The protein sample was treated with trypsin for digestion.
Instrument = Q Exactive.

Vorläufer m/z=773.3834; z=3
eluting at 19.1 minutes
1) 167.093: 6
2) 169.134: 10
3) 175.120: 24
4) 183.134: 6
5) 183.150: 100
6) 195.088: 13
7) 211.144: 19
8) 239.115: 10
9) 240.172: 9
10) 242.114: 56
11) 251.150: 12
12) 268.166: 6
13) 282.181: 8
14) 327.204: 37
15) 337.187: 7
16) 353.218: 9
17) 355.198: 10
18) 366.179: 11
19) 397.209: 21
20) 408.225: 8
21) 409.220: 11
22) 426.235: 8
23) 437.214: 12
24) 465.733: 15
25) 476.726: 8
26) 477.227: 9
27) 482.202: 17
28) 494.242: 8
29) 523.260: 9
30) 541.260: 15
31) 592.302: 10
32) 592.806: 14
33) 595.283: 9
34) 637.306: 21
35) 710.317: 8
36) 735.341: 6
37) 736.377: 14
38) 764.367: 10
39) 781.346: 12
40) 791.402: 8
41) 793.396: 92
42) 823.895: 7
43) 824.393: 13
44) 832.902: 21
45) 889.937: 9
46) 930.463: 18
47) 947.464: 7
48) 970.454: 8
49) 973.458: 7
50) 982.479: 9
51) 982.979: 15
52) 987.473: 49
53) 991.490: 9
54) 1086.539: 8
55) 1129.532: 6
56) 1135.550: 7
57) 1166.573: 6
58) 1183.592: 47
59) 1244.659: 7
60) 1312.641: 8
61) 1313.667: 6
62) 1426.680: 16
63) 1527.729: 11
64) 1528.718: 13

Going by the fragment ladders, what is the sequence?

The precursor ion (m/z 773.3834, charge 3+) has a neutral mass of 2317.128 Da.

y series, C-terminal residue first, counted from water plus a proton (19.018):
y1 175.120: +156.102 = R
y3 409.220: +234.100 = a mass that would fit A + Y, or F + S, or H + P
y4 523.260: +114.040 = N
y5 637.306: +114.046 = N
y6 736.377: +99.071 = V
y7 793.396: +57.019 = G
y8 930.463: +137.067 = H
y9 987.473: +57.010 = G
y10 1086.539: +99.066 = V
y11 1183.592: +97.053 = P
y12 1312.641: +129.049 = E
y13 1426.680: +114.039 = N
y14 1527.729: +101.049 = T
From the final y ion to the full peptide (MH+): 790.41 = residues not identified by this step

b series, reading in from the N-terminus, initial value a proton (1.007):
b? 242.114: +241.107 = residues not identified by this step
b? 355.198: +113.084 = L/I
b? 426.235: +71.037 = A
b? 541.260: +115.025 = D
b? 791.402: +250.142 = a mass that would fit H + L/I
b? 1135.550: +344.148 = residues not identified by this step

Together the steps give <gap 241.107>LAD<gap 250.142>TNEPVGHGVNN<gap 234.100>R, with each open stretch written as its mass. Any L could be I.

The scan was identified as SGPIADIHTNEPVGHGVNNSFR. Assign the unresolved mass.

241.107 = SGP (calculated 241.106)
250.142 = IH (calculated 250.143)
234.100 = SF (calculated 234.100)
Total: 2317.120 Da calculated, 2317.128 Da from the precursor.

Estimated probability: 0.99
Ions assigned:
167.093	int GH-CO
175.120	y1
183.150	int PI-CO
195.088	int GH
211.144	int PI
239.115	int HT
242.114	b3
251.150	int IH
268.166	int GPI
282.181	int PIA
327.204	a4
337.187	b4-H2O
355.198	b4
366.179	int DIH
397.209	y7++
408.225	b5-H2O
409.220	y3
426.235	b5
437.214	int ADIH
465.733	y8++
482.202	int HTNE
494.242	y9++
523.260	y4
541.260	b6
592.302	y11++
592.806	y11++ isotope
637.306	y5
736.377	y6
764.367	y14++
791.402	b8
793.396	y7
823.895	y15-H2O++
824.393	y15-NH3++
832.902	y15++
889.937	b18-NH3++
930.463	y8
970.454	y9-NH3
973.458	y18-H2O++
982.479	y18++
982.979	y18++ isotope
987.473	y9
1086.539	y10
1135.550	b11
1166.573	y11-NH3
1183.592	y11
1312.641	y12
1313.667	b13-H2O
1426.680	y13
1527.729	y14